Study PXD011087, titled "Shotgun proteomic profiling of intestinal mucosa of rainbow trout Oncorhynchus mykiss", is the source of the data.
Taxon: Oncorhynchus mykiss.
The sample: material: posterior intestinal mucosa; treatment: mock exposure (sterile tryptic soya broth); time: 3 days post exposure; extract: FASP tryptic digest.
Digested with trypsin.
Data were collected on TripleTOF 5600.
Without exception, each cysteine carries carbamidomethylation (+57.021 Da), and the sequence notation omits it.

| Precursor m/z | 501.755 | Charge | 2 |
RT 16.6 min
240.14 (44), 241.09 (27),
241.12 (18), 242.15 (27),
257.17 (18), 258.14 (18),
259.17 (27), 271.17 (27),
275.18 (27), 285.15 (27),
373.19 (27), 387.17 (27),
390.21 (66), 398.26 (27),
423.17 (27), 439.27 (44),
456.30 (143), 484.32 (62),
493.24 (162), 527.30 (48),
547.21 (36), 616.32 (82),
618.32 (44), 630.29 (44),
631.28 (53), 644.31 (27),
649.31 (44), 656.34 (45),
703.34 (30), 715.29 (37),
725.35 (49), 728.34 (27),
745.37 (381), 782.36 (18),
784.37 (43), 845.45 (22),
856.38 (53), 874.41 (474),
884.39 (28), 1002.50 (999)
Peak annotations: 456.30 y4 | 616.32 y5 | 745.37 y6 | 373.19 y6^2+ | 874.41 y7 | 258.14 b2 | 547.21 b4 | 439.27 y4-NH3 | 728.34 y6-NH3 | 856.38 y7-H2O | 240.14 b2-H2O | 241.12 b2-NH3 | 493.24 parent-NH3^2+ | 1002.50 parent
Candidate sequences:
1. KEECPAIR | confident, 98%
Modified residues: only the fixed ones
Elemental formula: C41H71N13O14S
Calculated mass: 1001.4964 Da
Precursor neutral mass: 1001.495 Da
Order not shown by the fragments: P5-R8